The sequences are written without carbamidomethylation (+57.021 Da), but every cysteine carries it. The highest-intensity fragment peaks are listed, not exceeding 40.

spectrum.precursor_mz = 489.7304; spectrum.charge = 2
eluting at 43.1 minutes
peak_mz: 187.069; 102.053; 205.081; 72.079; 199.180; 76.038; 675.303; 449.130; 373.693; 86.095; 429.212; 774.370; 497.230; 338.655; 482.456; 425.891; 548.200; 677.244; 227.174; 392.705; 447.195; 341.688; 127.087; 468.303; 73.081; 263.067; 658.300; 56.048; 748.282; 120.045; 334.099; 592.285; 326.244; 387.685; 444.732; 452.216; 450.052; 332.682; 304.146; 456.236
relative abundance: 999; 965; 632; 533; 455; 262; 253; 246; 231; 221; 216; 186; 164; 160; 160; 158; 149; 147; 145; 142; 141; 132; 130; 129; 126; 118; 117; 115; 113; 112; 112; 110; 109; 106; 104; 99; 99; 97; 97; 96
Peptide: LLDAM(+15.99)DVEG (confidence 0.90)
Mods: oxidation on M5; Molecular formula: C40H67N9O17S; Monoisotopic mass: 977.4376 Da; Mass error: +8.9 ppm; Intensity explained: 58%; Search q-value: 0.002; Neutral mass: 977.446 Da; Order not shown by the fragments: D3-D6, E8-G9
Peak annotations: 205.081: y2, 304.146: y3, 227.174: b2, 675.303: b6, 774.370: b7, 187.069: y2-H2O, 548.200: y5-H2O, 199.180: a2, 263.067: internal M(+15.99)D, 449.130: internal DAM(+15.99)D, 72.079: imm(V), 86.095: imm(L/I), 102.053: imm(E)

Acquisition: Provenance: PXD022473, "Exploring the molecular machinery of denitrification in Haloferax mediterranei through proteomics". The sample was taken from Haloferax mediterranei ATCC 33500. Sample conditions: strain: R-4 (ATCC 33500); material: membrane fraction (detergent micelles); genotype: wild type; treatment: anaerobic with 50 mM nitrate (denitrifying); time: 6 days anaerobic incubation; medium: 20% salt water with 0.5% yeast extract; extract: Triton X-100 solubilised membrane proteins; method: reversed-phase peptide LC, positive ESI QTOF, Auto MS/MS. Proteins were digested with trypsin. Fragmented by CID.